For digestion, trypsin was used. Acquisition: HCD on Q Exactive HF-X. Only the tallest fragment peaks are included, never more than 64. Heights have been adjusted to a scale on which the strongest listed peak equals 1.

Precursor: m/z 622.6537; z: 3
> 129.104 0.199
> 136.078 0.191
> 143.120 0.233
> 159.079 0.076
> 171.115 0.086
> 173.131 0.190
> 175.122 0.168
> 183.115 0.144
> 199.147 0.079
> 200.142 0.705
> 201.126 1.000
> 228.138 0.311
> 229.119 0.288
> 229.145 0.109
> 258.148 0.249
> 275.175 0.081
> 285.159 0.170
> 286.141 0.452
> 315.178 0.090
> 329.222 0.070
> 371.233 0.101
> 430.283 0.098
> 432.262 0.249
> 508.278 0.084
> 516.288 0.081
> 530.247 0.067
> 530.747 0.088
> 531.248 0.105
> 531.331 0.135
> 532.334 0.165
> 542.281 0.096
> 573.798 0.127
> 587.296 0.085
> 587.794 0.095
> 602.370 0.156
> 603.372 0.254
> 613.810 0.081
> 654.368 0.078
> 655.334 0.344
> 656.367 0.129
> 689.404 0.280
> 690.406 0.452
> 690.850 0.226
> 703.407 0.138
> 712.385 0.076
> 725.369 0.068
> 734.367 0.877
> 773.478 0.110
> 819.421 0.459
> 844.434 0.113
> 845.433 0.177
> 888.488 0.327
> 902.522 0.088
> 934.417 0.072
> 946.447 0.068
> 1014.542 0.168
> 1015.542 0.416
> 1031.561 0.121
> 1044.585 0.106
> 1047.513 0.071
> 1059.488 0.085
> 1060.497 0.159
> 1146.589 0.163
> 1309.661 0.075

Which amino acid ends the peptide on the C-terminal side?
It is arginine (R).

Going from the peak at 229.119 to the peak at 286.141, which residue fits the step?
It works out to 57.022, which fits glycine (G) (residue mass 57.021).

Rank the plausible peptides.
DLGISAYDEETNKGVVR
Estimated confidence: almost certain, 99%
Not ruled out: none found

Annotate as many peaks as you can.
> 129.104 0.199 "unassigned"
> 136.078 0.191 "imm. Y"
> 143.120 0.233 "int LG-CO"
> 159.079 0.076 "int SA"
> 171.115 0.086 "int LG"
> 173.131 0.190 "unassigned"
> 175.122 0.168 "y1"
> 183.115 0.144 "unassigned"
> 199.147 0.079 "int VV"
> 200.142 0.705 "unassigned"
> 201.126 1.000 "a2"
> 228.138 0.311 "unassigned"
> 229.119 0.288 "b2"
> 229.145 0.109 "unassigned"
> 258.148 0.249 "a3"
> 275.175 0.081 "unassigned"
> 285.159 0.170 "unassigned"
> 286.141 0.452 "b3"
> 315.178 0.090 "unassigned"
> 329.222 0.070 "unassigned"
> 371.233 0.101 "int LGIS"
> 430.283 0.098 "y4"
> 432.262 0.249 "unassigned"
> 508.278 0.084 "unassigned"
> 516.288 0.081 "y9++"
> 530.247 0.067 "unassigned"
> 530.747 0.088 "unassigned"
> 531.248 0.105 "unassigned"
> 531.331 0.135 "unassigned"
> 532.334 0.165 "unassigned"
> 542.281 0.096 "unassigned"
> 573.798 0.127 "y10++"
> 587.296 0.085 "unassigned"
> 587.794 0.095 "unassigned"
> 602.370 0.156 "unassigned"
> 603.372 0.254 "unassigned"
> 613.810 0.081 "unassigned"
> 654.368 0.078 "unassigned"
> 655.334 0.344 "y11++"
> 656.367 0.129 "unassigned"
> 689.404 0.280 "unassigned"
> 690.406 0.452 "unassigned"
> 690.850 0.226 "y12++"
> 703.407 0.138 "unassigned"
> 712.385 0.076 "unassigned"
> 725.369 0.068 "y13-H2O++"
> 734.367 0.877 "y13++"
> 773.478 0.110 "y7"
> 819.421 0.459 "y15++"
> 844.434 0.113 "unassigned"
> 845.433 0.177 "unassigned"
> 888.488 0.327 "unassigned"
> 902.522 0.088 "y8"
> 934.417 0.072 "unassigned"
> 946.447 0.068 "unassigned"
> 1014.542 0.168 "y9-NH3"
> 1015.542 0.416 "unassigned"
> 1031.561 0.121 "y9"
> 1044.585 0.106 "unassigned"
> 1047.513 0.071 "unassigned"
> 1059.488 0.085 "unassigned"
> 1060.497 0.159 "unassigned"
> 1146.589 0.163 "y10"
> 1309.661 0.075 "y11"

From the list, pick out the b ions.
b2 and b3.

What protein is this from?
RNA methyltransferase, TrmA family (C122C_1358, A0ABM9V6X6, Leuconostoc gasicomitatum), residues 189 to 205; it is shared, with other genes numbering 2.

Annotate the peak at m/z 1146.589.
m/z 1146.589 represents y10, namely the last 10 residues (DEETNKGVVR), charge 1+.